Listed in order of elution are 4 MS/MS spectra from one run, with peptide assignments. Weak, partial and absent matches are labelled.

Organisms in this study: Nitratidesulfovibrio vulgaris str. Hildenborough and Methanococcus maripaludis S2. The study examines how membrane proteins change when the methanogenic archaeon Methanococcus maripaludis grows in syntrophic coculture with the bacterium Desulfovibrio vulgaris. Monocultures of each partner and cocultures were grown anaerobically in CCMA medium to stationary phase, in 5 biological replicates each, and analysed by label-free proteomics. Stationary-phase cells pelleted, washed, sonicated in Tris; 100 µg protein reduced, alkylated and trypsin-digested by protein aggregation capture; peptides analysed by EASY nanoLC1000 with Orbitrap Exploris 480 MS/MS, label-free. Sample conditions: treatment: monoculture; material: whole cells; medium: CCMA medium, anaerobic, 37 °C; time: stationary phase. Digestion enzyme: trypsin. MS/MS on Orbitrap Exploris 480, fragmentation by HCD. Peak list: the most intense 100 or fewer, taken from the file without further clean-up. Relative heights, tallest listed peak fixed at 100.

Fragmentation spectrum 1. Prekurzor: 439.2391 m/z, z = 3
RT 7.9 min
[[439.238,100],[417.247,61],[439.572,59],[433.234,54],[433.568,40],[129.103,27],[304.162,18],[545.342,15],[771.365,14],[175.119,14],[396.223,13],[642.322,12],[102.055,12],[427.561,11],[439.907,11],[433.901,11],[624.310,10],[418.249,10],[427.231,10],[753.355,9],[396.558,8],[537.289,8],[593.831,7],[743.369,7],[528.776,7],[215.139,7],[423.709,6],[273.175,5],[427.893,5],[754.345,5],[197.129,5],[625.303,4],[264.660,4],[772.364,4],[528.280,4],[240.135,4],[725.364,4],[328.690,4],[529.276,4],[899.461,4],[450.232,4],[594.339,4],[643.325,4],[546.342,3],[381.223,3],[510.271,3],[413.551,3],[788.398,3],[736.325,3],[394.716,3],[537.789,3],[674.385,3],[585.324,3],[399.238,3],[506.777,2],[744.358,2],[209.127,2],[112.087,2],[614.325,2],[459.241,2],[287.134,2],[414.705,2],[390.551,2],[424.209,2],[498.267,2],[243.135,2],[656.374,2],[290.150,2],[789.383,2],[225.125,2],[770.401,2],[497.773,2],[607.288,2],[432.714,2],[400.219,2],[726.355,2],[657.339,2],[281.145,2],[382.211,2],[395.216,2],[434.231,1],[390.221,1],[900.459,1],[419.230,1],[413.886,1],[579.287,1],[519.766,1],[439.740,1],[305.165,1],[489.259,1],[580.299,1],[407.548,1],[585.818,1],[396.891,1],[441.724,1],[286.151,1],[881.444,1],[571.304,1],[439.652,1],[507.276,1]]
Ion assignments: 175.119 = y1+ +R | 304.162 = y2+ +E | 417.247 = y3+ +I | 209.127 = y3++ | 545.342 = y4+ +K | 273.175 = y4++ | 674.385 = y5+ +E | 394.716 = y6++ +N | 459.241 = y7++ +E | 537.289 = y8++ +R | 593.831 = y9++ +L | 396.223 = y9+++ | 243.135 = b2+ +EL | 399.238 = b3+ +R | 528.280 = b4+ +E | 642.322 = b5+ +N | 771.365 = b6+ +E | 899.461 = b7+ +K | 450.232 = b7++ | 506.777 = b8++ +I | 286.151 = y2-H2O+ | 287.134 = y2-NH3+ | 400.219 = y3-NH3+ | 264.660 = y4-NH3++ | 656.374 = y5-H2O+ | 328.690 = y5-H2O++ | 528.776 = y8-NH3++ | 585.324 = y9-NH3++ | 225.125 = b2-H2O+ | 381.223 = b3-H2O+ | 382.211 = b3-NH3+ | 510.271 = b4-H2O+ | 624.310 = b5-H2O+ | 753.355 = b6-H2O+ | 754.345 = b6-NH3+ | 881.444 = b7-H2O+ | 441.724 = b7-NH3++ | 497.773 = b8-H2O++ | 498.267 = b8-NH3++ | 102.055 = a1+ | 215.139 = a2+ | 614.325 = a5+ | 743.369 = a6+ | 433.234 = parent-H2O+++ | 439.238 = parent+++ | 112.087 = immonium R-NH3 | 305.165 = y2+ isotope | 395.216 = y6++ isotope | 396.558 = y9+++ isotope | 396.891 = y9+++ 2nd isotope | 418.249 = y3+ isotope | 433.568 = parent-H2O+++ isotope | 433.901 = parent-H2O+++ 2nd isotope | 434.231 = parent-H2O+++ 3rd isotope | 439.572 = parent+++ isotope | 439.907 = parent+++ 2nd isotope | 507.276 = b8++ isotope | 529.276 = y8-NH3++ isotope | 537.789 = y8++ isotope | 546.342 = y4+ isotope | 643.325 = b5+ isotope | 772.364 = b6+ isotope | 900.459 = b7+ isotope
Possible identities:
- ELRENEKIER [confident]
Calculated mass: 1314.6892 Da; Explained intensity: 83%; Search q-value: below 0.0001; Precursor neutral mass: 1314.695 Da; Order not fixed by the main ion series: none

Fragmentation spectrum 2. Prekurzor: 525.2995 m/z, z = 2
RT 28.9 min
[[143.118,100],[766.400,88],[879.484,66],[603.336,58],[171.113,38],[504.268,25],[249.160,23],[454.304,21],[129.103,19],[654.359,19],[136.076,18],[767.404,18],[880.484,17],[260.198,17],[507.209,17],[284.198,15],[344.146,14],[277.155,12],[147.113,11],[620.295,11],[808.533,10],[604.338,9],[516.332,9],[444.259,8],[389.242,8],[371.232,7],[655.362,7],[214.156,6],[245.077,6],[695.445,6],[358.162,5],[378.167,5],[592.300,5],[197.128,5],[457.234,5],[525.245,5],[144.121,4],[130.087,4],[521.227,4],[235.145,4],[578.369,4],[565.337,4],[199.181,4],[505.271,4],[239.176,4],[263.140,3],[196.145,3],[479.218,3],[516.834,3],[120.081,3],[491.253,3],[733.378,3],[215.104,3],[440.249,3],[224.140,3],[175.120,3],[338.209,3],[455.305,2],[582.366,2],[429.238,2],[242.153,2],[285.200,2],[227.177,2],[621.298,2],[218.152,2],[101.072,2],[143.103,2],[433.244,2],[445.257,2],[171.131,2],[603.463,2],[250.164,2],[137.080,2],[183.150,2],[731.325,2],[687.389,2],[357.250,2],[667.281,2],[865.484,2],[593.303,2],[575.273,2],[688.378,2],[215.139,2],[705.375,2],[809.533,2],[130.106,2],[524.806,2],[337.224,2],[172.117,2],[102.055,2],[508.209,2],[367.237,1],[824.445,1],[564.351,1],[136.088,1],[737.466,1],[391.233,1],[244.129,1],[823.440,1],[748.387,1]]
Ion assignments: 147.113 = y1+ +K | 260.198 = y2+ +I | 389.242 = y3+ +E | 504.268 = y4+ +D | 603.336 = y5+ +V | 766.400 = y6+ +Y | 879.484 = y7+ +L | 440.249 = y7++ | 171.113 = b2+ +GI | 284.198 = b3+ +L | 129.103 = y1-H2O+ | 130.087 = y1-NH3+ | 371.232 = y3-H2O+ | 748.387 = y6-H2O+ | 143.118 = a2+ | 199.181 = internal IL-CO | 215.104 = internal VD | 227.177 = internal IL | 235.145 = internal YV-CO | 245.077 = internal DE | 249.160 = internal LY-CO | 263.140 = internal YV | 277.155 = internal LY | 344.146 = internal VDE | 358.162 = internal DEI | 378.167 = internal YVD | 457.234 = internal VDEI | 491.253 = internal LYVD | 507.209 = internal YVDE | 102.055 = immonium E | 136.076 = immonium Y | 130.106 = y1-H2O+ isotope | 137.080 = immonium Y isotope | 144.121 = a2+ isotope | 172.117 = b2+ isotope | 250.164 = internal LY-CO isotope | 285.200 = b3+ isotope | 505.271 = y4+ isotope | 508.209 = internal YVDE isotope | 604.338 = y5+ isotope | 767.404 = y6+ isotope | 880.484 = y7+ isotope
Possible identities:
- GILYVDEIK [confident]
Calculated mass: 1048.5805 Da; Explained intensity: 75%; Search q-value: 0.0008; Precursor neutral mass: 1048.584 Da; Order not fixed by the main ion series: G1-I2

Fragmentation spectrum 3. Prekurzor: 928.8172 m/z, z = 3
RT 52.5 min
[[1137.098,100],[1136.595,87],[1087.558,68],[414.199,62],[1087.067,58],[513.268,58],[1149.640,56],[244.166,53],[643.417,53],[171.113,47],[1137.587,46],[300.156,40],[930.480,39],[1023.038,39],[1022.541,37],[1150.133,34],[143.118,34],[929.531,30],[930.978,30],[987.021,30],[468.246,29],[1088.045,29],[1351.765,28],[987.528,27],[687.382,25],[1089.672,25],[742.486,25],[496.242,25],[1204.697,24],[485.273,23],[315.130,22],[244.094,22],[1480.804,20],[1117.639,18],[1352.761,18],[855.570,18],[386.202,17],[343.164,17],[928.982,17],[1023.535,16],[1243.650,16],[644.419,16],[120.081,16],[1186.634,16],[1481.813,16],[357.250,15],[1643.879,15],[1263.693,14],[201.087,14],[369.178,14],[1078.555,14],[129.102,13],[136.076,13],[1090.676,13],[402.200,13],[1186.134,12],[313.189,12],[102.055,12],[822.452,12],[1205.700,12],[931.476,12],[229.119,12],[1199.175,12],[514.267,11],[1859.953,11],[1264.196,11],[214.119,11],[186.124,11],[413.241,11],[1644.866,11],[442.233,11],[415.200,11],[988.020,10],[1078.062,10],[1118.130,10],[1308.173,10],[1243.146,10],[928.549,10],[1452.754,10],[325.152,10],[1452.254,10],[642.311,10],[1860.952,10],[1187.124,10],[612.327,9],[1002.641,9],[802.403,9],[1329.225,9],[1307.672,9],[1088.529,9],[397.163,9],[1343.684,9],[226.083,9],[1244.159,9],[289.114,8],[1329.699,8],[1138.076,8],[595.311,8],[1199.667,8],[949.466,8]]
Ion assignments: 244.166 = y2+ +PK | 357.250 = y3+ +L | 643.417 = y6+ +GTK | 742.486 = y7+ +V | 855.570 = y8+ +L | 1002.641 = y9+ +F | 1089.672 = y10+ +S | 1204.697 = y11+ +D | 1351.765 = y12+ +F | 1480.804 = y13+ +E | 1643.879 = y14+ +Y | 822.452 = y14++ | 1859.953 = y16+ +SE | 930.480 = y16++ | 987.021 = y17++ +L | 1022.541 = y18++ +A | 1087.067 = y19++ +E | 1136.595 = y20++ +V | 1186.134 = y21++ +V | 1243.146 = y22++ +N | 1307.672 = y23++ +E | 171.113 = b2+ +VA | 300.156 = b3+ +E | 414.199 = b4+ +N | 513.268 = b5+ +V | 129.102 = y1-H2O+ | 1078.062 = y19-H2O++ | 496.242 = b5-NH3+ | 595.311 = b6-NH3+ | 143.118 = a2+ | 485.273 = a5+ | 186.124 = internal NV-CO | 201.087 = internal AE | 214.119 = internal NV | 226.083 = internal EN-H2O | 229.119 = internal VE | 244.094 = internal EN | 313.189 = internal NVV | 315.130 = internal AEN | 325.152 = internal ENV-H2O | 343.164 = internal ENV | 413.241 = internal VEAL | 442.233 = internal ENVV | 102.055 = immonium E | 120.081 = immonium F | 136.076 = immonium Y | 415.200 = b4+ isotope | 514.267 = b5+ isotope | 644.419 = y6+ isotope | 930.978 = y16++ isotope | 931.476 = y16++ 2nd isotope | 987.528 = y17++ isotope | 1023.038 = y18++ isotope | 1023.535 = y18++ 2nd isotope | 1078.555 = y19-H2O++ isotope | 1090.676 = y10+ isotope | 1137.098 = y20++ isotope | 1186.634 = y21++ isotope | 1205.700 = y11+ isotope | 1243.650 = y22++ isotope | 1244.159 = y22++ 2nd isotope | 1308.173 = y23++ isotope | 1352.761 = y12+ isotope | 1481.813 = y13+ isotope | 1860.952 = y16+ isotope
Possible identities:
- VAENVVEALSEYEFDSFLVGTKLPK [confident]
Calculated mass: 2783.4269 Da; Explained intensity: 71%; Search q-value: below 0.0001; Precursor neutral mass: 2783.430 Da; Order not fixed by the main ion series: V1-A2, S10-E11, G20-K22, P24-K25

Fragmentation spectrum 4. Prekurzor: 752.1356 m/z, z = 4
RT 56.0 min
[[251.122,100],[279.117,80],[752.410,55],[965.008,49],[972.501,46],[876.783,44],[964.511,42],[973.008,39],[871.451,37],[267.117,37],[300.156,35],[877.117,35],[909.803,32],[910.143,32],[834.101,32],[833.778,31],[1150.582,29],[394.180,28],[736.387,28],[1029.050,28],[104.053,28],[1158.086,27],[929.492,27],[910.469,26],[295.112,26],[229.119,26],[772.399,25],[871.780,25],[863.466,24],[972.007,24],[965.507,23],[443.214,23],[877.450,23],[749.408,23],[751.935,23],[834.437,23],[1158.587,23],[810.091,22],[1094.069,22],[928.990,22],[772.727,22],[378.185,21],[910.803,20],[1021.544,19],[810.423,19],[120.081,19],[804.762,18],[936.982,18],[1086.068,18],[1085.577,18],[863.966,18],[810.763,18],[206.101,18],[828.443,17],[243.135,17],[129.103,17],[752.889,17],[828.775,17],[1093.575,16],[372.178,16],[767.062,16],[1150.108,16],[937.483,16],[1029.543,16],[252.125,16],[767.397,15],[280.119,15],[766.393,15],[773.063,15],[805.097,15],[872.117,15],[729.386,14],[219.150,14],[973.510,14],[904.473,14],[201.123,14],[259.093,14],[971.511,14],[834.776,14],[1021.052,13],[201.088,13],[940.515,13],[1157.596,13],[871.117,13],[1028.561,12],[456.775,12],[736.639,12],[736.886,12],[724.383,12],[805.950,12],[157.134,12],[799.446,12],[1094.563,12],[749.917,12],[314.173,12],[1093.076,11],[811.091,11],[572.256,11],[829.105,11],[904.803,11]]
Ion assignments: 799.446 = y7+ | 456.775 = y8++ +L | 749.408 = y14++ | 805.950 = y15++ +I | 863.466 = y16++ +D | 936.982 = y17++ +M(ox) | 972.501 = y18++ +A | 1029.050 = y19++ +I | 729.386 = y20+++ +E | 1158.086 = y21++ +E | 772.399 = y21+++ | 810.091 = y22+++ +L | 833.778 = y23+++ +A | 876.783 = y24+++ +E | 909.803 = y25+++ +V | 279.117 = b2+ +MF | 378.185 = b3+ +V | 129.103 = y1-H2O+ | 251.122 = a2+ | 300.156 = internal VEA | 314.173 = internal EAL | 372.178 = internal LEE | 443.214 = internal EALE | 104.053 = immonium M | 120.081 = immonium F | 252.125 = a2+ isotope | 280.119 = b2+ isotope | 749.917 = y14++ isotope | 772.727 = y21+++ isotope | 773.063 = y21+++ 2nd isotope | 810.423 = y22+++ isotope | 810.763 = y22+++ 2nd isotope | 811.091 = y22+++ 3rd isotope | 863.966 = y16++ isotope | 877.117 = y24+++ isotope | 877.450 = y24+++ 2nd isotope | 910.143 = y25+++ isotope | 937.483 = y17++ isotope | 973.008 = y18++ isotope | 973.510 = y18++ 2nd isotope | 1029.543 = y19++ isotope | 1158.587 = y21++ isotope
Possible identities:
- MFVEALEEIAM(ox)DIAKEAADLSKH(ox)AGRK [tentative]
- M(ox)FVEALEEIAMDIAKEAADLSKH(ox)AGRK [tentative]
Positional isomers that this scan does not fully resolve.
Precursor neutral mass: 3004.513 Da